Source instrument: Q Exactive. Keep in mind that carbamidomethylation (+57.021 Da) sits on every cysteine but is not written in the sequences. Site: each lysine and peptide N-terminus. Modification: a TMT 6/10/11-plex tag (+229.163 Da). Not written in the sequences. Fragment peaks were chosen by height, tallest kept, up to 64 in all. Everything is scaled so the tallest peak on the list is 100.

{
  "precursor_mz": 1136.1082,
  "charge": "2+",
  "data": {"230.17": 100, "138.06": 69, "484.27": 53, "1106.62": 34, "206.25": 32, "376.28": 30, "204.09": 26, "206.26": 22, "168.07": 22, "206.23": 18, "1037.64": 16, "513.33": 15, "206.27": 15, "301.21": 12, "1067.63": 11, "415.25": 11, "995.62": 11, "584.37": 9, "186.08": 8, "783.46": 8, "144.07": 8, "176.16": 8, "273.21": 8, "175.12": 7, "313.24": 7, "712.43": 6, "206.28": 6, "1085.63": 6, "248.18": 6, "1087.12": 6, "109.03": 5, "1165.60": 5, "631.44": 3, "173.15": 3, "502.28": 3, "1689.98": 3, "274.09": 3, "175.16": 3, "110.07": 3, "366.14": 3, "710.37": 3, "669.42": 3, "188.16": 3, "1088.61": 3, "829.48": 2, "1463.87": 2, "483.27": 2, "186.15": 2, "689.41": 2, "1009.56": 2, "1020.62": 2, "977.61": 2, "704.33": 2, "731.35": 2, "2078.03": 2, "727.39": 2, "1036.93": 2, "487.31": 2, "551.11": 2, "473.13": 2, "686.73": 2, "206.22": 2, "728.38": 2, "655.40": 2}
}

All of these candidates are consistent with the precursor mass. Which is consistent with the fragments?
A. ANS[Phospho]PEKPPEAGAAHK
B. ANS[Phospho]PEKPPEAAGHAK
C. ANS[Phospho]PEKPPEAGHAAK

ANS[Phospho]PEKPPEAGAAHK, candidate A. Tally of matched b and y ions: 13 for A, 11 for B and 11 for C.

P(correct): 0.99
Peak labels:
110.07	Imm-H
230.17	tag ion
273.21	a1+
301.21	b1+
376.28	y1+
415.25	b2+
484.27	b3-H3PO4+
513.33	y2+
584.37	y3+
655.40	y4+
710.37	b5-H3PO4+
712.43	y5+
783.46	y6+
1009.56	y8+
1067.63	b6-H3PO4+
1087.12	prec-H3PO4++
1088.61	y9-H2O+
1106.62	y9+
1165.60	b6+
1463.87	y10+
1689.98	y12+